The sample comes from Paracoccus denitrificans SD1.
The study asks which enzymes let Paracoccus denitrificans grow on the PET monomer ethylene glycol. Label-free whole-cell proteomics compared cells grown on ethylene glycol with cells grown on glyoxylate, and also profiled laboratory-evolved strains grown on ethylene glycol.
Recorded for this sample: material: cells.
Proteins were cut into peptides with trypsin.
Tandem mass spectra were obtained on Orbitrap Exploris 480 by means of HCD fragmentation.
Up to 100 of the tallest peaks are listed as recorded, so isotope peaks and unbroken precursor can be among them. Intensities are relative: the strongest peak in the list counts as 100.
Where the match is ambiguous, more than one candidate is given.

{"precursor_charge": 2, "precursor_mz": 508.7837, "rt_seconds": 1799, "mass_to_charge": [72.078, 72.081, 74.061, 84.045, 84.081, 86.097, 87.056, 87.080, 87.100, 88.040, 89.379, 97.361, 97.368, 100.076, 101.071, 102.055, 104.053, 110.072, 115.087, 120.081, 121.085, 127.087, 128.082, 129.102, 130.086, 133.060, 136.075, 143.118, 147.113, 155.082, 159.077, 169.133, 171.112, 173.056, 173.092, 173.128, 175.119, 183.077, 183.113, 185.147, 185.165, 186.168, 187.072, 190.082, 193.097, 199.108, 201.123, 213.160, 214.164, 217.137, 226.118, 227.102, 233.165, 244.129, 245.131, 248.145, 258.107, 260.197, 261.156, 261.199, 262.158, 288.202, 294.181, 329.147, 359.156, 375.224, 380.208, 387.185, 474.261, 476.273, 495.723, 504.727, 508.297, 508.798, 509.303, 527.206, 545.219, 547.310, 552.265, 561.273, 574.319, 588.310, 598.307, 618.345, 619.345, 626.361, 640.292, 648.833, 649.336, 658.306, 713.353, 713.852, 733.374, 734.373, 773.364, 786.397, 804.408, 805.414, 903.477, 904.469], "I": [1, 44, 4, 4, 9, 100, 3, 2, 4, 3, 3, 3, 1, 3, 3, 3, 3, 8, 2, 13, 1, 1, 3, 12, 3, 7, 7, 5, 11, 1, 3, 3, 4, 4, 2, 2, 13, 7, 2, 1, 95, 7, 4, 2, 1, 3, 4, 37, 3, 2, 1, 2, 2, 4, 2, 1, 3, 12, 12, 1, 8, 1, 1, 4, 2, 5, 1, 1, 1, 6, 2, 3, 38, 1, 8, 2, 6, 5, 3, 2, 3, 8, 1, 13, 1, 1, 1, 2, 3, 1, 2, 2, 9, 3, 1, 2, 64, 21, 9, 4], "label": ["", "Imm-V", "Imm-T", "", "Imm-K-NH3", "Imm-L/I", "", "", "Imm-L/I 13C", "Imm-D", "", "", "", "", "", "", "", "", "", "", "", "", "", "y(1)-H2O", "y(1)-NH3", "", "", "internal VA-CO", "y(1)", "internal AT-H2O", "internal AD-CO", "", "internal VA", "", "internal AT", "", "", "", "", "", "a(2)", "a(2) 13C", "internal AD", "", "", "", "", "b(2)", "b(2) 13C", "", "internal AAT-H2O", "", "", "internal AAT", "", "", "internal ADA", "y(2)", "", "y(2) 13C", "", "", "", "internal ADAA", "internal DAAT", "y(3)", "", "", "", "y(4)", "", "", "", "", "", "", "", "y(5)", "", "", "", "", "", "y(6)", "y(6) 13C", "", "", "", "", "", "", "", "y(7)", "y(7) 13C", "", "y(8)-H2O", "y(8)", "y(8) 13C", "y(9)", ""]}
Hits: {"LVADAATDLK": "99%"}
Modified residues: none
Molecular formula: C44H77N11O16
Monoisotopic mass: 1015.5550 Da
Precursor error: -2.1 ppm
Intensity explained: 68%
Protein: FAD-dependent pyridine nucleotide-disulfide oxidoreductase (Pden_3463, A1B7P0)
Species: Paracoccus denitrificans
Residues whose order the peaks leave open: none